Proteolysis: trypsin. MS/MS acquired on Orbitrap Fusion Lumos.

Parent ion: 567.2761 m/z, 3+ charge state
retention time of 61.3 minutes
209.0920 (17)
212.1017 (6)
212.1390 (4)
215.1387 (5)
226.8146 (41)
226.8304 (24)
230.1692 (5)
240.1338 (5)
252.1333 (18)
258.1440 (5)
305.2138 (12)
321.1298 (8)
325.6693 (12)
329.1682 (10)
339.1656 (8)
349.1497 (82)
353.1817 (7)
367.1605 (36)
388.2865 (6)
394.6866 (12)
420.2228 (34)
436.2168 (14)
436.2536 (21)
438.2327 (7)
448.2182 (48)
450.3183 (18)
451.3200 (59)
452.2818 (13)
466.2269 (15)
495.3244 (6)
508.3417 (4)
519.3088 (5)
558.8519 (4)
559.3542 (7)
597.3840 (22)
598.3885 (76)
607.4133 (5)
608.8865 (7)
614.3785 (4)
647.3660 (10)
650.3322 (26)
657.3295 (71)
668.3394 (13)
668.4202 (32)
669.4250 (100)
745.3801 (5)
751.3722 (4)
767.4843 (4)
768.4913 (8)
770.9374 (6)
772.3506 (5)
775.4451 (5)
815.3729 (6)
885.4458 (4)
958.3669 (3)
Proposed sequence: (+304.21)-MMTM(+15.99)LDPANAER (highly likely)
Mods: a TMTpro tag on the N-terminus and oxidation on M4
Molecular formula: C63[13C]7H119N17[15N]2O23S3
Mass error: +0.0 ppm
Matched intensity: 17%
Backbone bonds with an ion: 5 of 11
Observed mass: 1698.806 Da
Residues the ladder does not order: M2-T3, P7-R12
Labelled peaks: 657.3295 is y6; 329.1682 is y6++; 772.3506 is y7; 885.4458 is y8; 436.2536 is b1; 668.3394 is b3; 815.3729 is b4; 650.3322 is b3-H2O; 751.3722 is b4-CH4SO; 305.2138 is tag ion